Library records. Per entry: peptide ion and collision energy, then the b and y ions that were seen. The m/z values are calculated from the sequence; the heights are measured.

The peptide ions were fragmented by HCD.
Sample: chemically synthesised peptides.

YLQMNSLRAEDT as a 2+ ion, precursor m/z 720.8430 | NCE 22
<pre>
MZ=1036.473|INT=100 y9
MZ=582.769|INT=86 y10^2
MZ=661.314|INT=77 b11^2
MZ=1164.531|INT=68 y10
MZ=405.213|INT=61 b3
MZ=905.432|INT=61 y8
MZ=603.800|INT=52 b10^2
MZ=277.155|INT=48 b2
MZ=591.273|INT=35 y5
MZ=791.389|INT=33 y7
MZ=1206.594|INT=32 b10
MZ=235.092|INT=29 y2
MZ=1006.514|INT=26 b8
MZ=704.357|INT=21 y6
MZ=639.311|INT=18 y11^2
MZ=536.254|INT=14 b4
MZ=1077.551|INT=12 b9
MZ=650.297|INT=12 b5
MZ=435.172|INT=12 y4
MZ=539.279|INT=7 b9^2
MZ=737.329|INT=7 b6
MZ=120.066|INT=7 y1
MZ=364.135|INT=5 y3
MZ=850.413|INT=4 b7
MZ=503.761|INT=3 b8^2
MZ=1277.615|INT=3 y11
</pre>

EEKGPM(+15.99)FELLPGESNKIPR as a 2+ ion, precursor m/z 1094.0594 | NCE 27
<pre>
MZ=997.543|INT=100 y9
MZ=965.017|INT=40 y17^2
MZ=900.969|INT=29 y16^2
MZ=272.172|INT=23 y2
MZ=1110.627|INT=21 y10
MZ=1190.576|INT=19 b10
MZ=1223.711|INT=13 y11
MZ=1029.538|INT=12 y18^2
MZ=872.459|INT=12 y15^2
MZ=714.426|INT=9 y6
MZ=1352.753|INT=8 y12
MZ=1077.492|INT=7 b9
MZ=385.256|INT=6 y3
MZ=1499.822|INT=5 y13
MZ=900.490|INT=5 y8
MZ=444.209|INT=5 b4
MZ=1800.931|INT=4 y16
MZ=964.408|INT=3 b8
MZ=1743.910|INT=2 y15
MZ=835.365|INT=2 b7
MZ=688.297|INT=2 b6
MZ=1915.947|INT=2 b17
MZ=387.187|INT=2 b3
MZ=1473.693|INT=2 b13
MZ=513.351|INT=2 y4
MZ=175.119|INT=1 y1
MZ=627.394|INT=1 y5
MZ=958.477|INT=1 b17^2
MZ=259.092|INT=1 b2
MZ=843.468|INT=1 y7
</pre>

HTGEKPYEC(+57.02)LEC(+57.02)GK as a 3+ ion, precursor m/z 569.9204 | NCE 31
<pre>
MZ=785.847|INT=100 y13^2
MZ=1155.481|INT=80 y9
MZ=239.114|INT=62 b2
MZ=766.322|INT=53 y6
MZ=364.165|INT=49 y3
MZ=735.324|INT=45 y12^2
MZ=578.244|INT=44 y9^2
MZ=147.113|INT=40 y1
MZ=895.365|INT=38 y7
MZ=606.292|INT=32 y5
MZ=493.208|INT=27 y4
MZ=204.134|INT=26 y2
MZ=1058.428|INT=26 y8
MZ=642.292|INT=23 y10^2
MZ=425.178|INT=22 b4
MZ=553.273|INT=22 b5
MZ=551.735|INT=16 b9^2
MZ=407.198|INT=14 b7^2
MZ=672.798|INT=12 b11^2
MZ=471.719|INT=8 b8^2
MZ=325.666|INT=8 b6^2
MZ=781.324|INT=7 b13^2
MZ=813.389|INT=7 b7
MZ=383.665|INT=5 y6^2
MZ=296.135|INT=4 b3
MZ=752.813|INT=4 b12^2
</pre>

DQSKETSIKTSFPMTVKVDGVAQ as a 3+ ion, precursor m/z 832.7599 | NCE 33
<pre>
MZ=147.076|INT=100 y1
MZ=218.114|INT=49 y2
MZ=244.093|INT=48 b2
MZ=1144.603|INT=25 y11
MZ=889.426|INT=18 b8
MZ=588.262|INT=15 b5
MZ=716.394|INT=14 y7
MZ=646.339|INT=13 y12^2
MZ=689.310|INT=12 b6
MZ=331.125|INT=11 b3
MZ=916.510|INT=10 y9
MZ=603.304|INT=8 b11^2
MZ=559.788|INT=7 b10^2
MZ=1047.550|INT=7 y10
MZ=459.220|INT=6 b4
MZ=572.805|INT=6 y11^2
MZ=1017.521|INT=6 b9
MZ=1090.549|INT=5 b20^2
MZ=804.427|INT=4 y15^2
MZ=815.462|INT=4 y8
MZ=676.838|INT=4 b12^2
MZ=445.217|INT=3 b8^2
</pre>

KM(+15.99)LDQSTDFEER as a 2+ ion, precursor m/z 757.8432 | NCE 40
<pre>
MZ=580.273|INT=100 y4
MZ=175.119|INT=75 y1
MZ=304.162|INT=71 y2
MZ=1011.438|INT=57 y8
MZ=883.379|INT=48 y7
MZ=1239.549|INT=40 y10
MZ=1126.465|INT=38 y9
MZ=796.347|INT=25 y6
MZ=695.299|INT=15 y5
MZ=276.138|INT=13 b2
MZ=433.204|INT=10 y3
MZ=389.222|INT=4 b3
</pre>

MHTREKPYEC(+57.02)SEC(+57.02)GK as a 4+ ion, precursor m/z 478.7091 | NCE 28
<pre>
MZ=594.263|INT=100 y14^3
MZ=580.240|INT=46 y5
MZ=548.577|INT=31 y13^3
MZ=364.165|INT=28 y3
MZ=740.270|INT=28 y6
MZ=269.107|INT=20 b2
MZ=493.208|INT=19 y4
MZ=586.779|INT=13 b9^2
MZ=444.866|INT=11 b10^3
MZ=370.639|INT=9 y6^2
MZ=147.113|INT=8 y1
MZ=204.134|INT=8 y2
MZ=522.258|INT=7 b8^2
MZ=391.522|INT=7 b9^3
MZ=666.795|INT=6 b10^2
MZ=774.832|INT=4 b12^2
MZ=392.200|INT=4 b6^2
MZ=710.311|INT=4 b11^2
MZ=869.313|INT=3 y7
MZ=473.876|INT=3 b11^3
MZ=783.393|INT=3 b6
MZ=290.623|INT=2 y5^2
MZ=516.891|INT=2 b12^3
</pre>

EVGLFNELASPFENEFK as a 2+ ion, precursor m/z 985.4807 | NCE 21
<pre>
MZ=997.463|INT=100 y8
MZ=910.430|INT=75 y7
MZ=1068.500|INT=71 y9
MZ=1181.584|INT=35 y10
MZ=973.499|INT=31 b9
MZ=1424.669|INT=30 y12
MZ=1571.738|INT=23 y13
MZ=902.462|INT=21 b8
MZ=1060.531|INT=20 b10
MZ=399.224|INT=18 b4
MZ=1310.626|INT=15 y11
MZ=286.140|INT=15 b3
MZ=294.181|INT=15 y2
MZ=546.292|INT=14 b5
MZ=871.425|INT=14 y15^2
MZ=789.378|INT=13 b7
MZ=147.113|INT=11 y1
MZ=537.267|INT=9 y4
MZ=666.309|INT=8 y5
</pre>

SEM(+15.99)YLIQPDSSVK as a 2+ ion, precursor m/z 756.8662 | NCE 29
<pre>
MZ=632.325|INT=100 y6
MZ=873.468|INT=72 y8
MZ=364.117|INT=48 b3
MZ=760.384|INT=38 y7
MZ=986.552|INT=33 y9
MZ=527.181|INT=31 b4
MZ=640.265|INT=31 b5
MZ=1149.615|INT=26 y10
MZ=420.245|INT=15 y4
MZ=217.082|INT=10 b2
MZ=753.349|INT=9 b6
MZ=648.829|INT=7 y11^2
MZ=147.113|INT=5 y1
MZ=333.213|INT=4 y3
MZ=1296.650|INT=3 y11
MZ=535.272|INT=3 y5
MZ=246.181|INT=3 y2
MZ=881.407|INT=2 b7
MZ=713.350|INT=1 y12^2
MZ=575.311|INT=1 y10^2
MZ=437.237|INT=1 y8^2
MZ=493.779|INT=1 y9^2
MZ=380.695|INT=1 y7^2
</pre>

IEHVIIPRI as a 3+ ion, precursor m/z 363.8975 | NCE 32
<pre>
MZ=385.256|INT=100 y3
MZ=380.193|INT=60 b3
MZ=479.261|INT=35 b4
MZ=498.340|INT=32 y4
MZ=611.424|INT=29 y5
MZ=710.492|INT=24 y6
MZ=592.345|INT=9 b5
MZ=424.279|INT=5 y7^2
MZ=288.203|INT=4 y2
MZ=193.132|INT=3 y3^2
MZ=488.801|INT=1 y8^2
MZ=479.795|INT=1 b8^2
MZ=132.102|INT=1 y1
MZ=190.600|INT=1 b3^2
MZ=240.134|INT=1 b4^2
MZ=243.134|INT=1 b2
</pre>